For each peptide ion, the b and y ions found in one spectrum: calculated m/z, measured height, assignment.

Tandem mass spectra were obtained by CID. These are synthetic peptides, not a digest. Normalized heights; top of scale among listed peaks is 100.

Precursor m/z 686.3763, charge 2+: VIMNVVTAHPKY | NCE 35
213.160 3 b2
310.176 4 y2
344.200 1 b3
407.229 25 y3
408.224 6 y7^2
458.243 5 b4
483.265 2 b9^2
514.780 5 y9^2
544.288 8 y4
557.312 9 b5
580.300 37 y10^2
595.839 100 b11^2
615.325 9 y5
656.380 6 b6
716.373 20 y6
757.428 2 b7
815.441 29 y7
828.465 5 b8
914.509 7 y8
965.524 28 b9
1028.552 12 y9
1062.576 3 b10
1159.593 12 y10
1190.671 5 b11

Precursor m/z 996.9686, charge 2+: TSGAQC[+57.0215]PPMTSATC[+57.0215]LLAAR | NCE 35
317.146 3 b4
317.193 3 y3
430.277 2 y4
445.204 2 b5
532.282 1 y10^2
543.361 2 y5
605.235 10 b6
646.328 2 y12^2
694.855 24 y13^2
702.288 2 b7
703.392 4 y6
774.870 9 y14^2
799.340 1 b8
804.440 5 y7
874.418 5 y16^2
875.477 9 y8
902.929 8 y17^2
930.381 8 b9
946.445 3 y18^2
962.509 16 y9
1031.428 3 b10
1063.556 12 y10
1118.460 3 b11
1189.498 2 b12
1194.597 1 y11
1290.545 2 b13
1291.650 10 y12
1388.703 100 y13
1450.576 1 b14
1548.733 15 y14
1563.660 1 b15
1676.744 5 b16
1676.792 5 y15
1747.781 2 b17
1747.829 2 y16
1804.850 1 y17
1818.818 3 b18

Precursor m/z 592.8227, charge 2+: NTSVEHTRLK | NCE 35
216.098 27 b2
260.197 29 y2
303.130 7 b3
327.706 5 y5^2
385.177 12 b7^2
392.227 23 y6^2
402.198 8 b4
416.298 23 y3
441.761 14 y7^2
463.228 50 b8^2
485.277 100 y8^2
517.346 47 y4
519.770 92 b9^2
531.241 35 b5
535.801 82 y9^2
654.405 77 y5
668.300 19 b6
769.348 7 b7
783.447 92 y6
882.516 42 y7
925.449 39 b8
969.548 57 y8
1038.533 47 b9
1070.595 5 y9

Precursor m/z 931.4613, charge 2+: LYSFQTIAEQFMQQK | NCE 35
275.171 1 y2
277.155 1 b2
364.187 3 b3
403.230 11 y3
469.724 1 y7^2
511.255 1 b4
534.270 16 y4
612.308 1 y10^2
639.314 7 b5
676.337 1 y11^2
681.339 26 y5
740.361 8 b6
749.872 7 y12^2
793.388 11 y13^2
809.397 29 y6
853.445 17 b7
874.919 2 y14^2
938.440 19 y7
1009.477 100 y8
1053.525 7 b9
1122.561 21 y9
1181.584 10 b10
1223.609 32 y10
1328.652 11 b11
1351.667 11 y11
1459.693 12 b12
1498.736 4 y12
1585.768 4 y13
1587.751 6 b13
1715.810 4 b14